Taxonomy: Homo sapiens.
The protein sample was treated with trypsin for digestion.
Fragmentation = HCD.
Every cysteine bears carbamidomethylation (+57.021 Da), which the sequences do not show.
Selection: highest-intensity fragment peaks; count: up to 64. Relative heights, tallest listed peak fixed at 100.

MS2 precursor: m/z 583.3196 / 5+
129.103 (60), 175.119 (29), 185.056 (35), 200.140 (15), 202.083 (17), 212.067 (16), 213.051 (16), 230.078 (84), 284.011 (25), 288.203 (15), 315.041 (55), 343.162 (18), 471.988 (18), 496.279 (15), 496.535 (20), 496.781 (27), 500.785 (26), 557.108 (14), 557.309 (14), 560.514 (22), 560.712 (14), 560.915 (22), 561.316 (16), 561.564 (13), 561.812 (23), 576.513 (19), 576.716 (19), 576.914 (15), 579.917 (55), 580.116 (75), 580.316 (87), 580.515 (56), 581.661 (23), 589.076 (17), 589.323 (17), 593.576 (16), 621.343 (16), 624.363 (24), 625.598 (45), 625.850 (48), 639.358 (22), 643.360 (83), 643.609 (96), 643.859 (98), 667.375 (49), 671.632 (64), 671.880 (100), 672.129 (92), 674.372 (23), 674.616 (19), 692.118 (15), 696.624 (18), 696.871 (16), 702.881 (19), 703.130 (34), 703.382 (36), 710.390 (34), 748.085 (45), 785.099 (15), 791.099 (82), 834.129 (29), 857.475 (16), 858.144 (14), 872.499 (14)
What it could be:
* DNLAKELEEKKREAEQLRMELAIR [0.90]
Mods: none
Molecular formula: C123H214N38O41S
Theoretical neutral mass: 2911.5549 Da
Cleavages seen: 10 of 23
Protein match: Plasmalemma vesicle-associated protein (PLVAP, Q9BX97)
Location: 359-382
Observed mass: 2911.562 Da
Stretches of unproven order: D1-N2, A4-K5, K11-A22
Annotation:
  175.12 y_1
  202.08 a_2
  212.07 b_2-18
  213.05 b_2-17
  230.08 b_2
  288.20 y_2
  343.16 b_3
  579.92 p-17^5+
  580.12 p-17^5+ iso1
  580.32 p-17^5+ iso2
  580.52 p-17^5+ iso3
  581.66 y_14^3+
  621.34 y_10-17^2+
  624.36 y_15^3+
  667.38 y_16^3+
  710.39 y_17^3+
  748.09 y_18^3+
  791.10 y_19^3+
  857.48 y_21^3+